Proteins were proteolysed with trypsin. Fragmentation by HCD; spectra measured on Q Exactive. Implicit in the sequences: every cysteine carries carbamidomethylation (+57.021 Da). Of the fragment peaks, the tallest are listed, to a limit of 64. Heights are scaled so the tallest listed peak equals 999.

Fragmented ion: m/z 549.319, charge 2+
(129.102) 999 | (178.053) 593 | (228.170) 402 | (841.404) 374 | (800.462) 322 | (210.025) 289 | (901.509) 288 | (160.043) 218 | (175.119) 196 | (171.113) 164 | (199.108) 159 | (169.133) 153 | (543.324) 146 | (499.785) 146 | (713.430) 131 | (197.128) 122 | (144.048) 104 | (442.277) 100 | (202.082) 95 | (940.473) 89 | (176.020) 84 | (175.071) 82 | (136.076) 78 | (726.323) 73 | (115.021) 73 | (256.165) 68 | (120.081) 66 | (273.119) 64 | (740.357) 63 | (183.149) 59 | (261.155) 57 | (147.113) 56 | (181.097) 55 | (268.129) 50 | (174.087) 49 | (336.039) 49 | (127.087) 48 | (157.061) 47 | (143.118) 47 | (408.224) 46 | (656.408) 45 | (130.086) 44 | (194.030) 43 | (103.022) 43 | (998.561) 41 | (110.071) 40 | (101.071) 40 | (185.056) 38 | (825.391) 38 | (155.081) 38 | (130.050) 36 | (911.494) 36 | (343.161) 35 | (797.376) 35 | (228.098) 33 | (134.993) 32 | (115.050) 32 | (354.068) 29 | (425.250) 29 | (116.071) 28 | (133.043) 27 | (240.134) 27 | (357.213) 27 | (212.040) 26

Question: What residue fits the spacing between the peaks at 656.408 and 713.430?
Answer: Observed difference: 57.022. Matching residue: glycine (G). Residue mass: 57.021.

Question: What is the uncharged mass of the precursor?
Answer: Taking the proton mass 1.00728 off the m/z and then multiplying by 2 gives 1096.623 Da.

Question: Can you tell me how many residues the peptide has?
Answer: 11 residues in total.

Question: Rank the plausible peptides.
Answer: VPTSGITPVAR (confidence 0.99)

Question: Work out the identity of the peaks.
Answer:
a2	169.133
y1	175.119
b2	197.128
internal-PTSG	343.161
y4-NH3	425.250
y4	442.277
y10^2	499.785
y5	543.324
y6	656.408
y7	713.430
y8	800.462
y9	901.509
y10	998.561

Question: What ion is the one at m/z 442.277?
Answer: That peak, m/z 442.277, is y4: the last 4 residues (PVAR), charge 1+.

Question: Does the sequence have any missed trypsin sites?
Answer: There are none.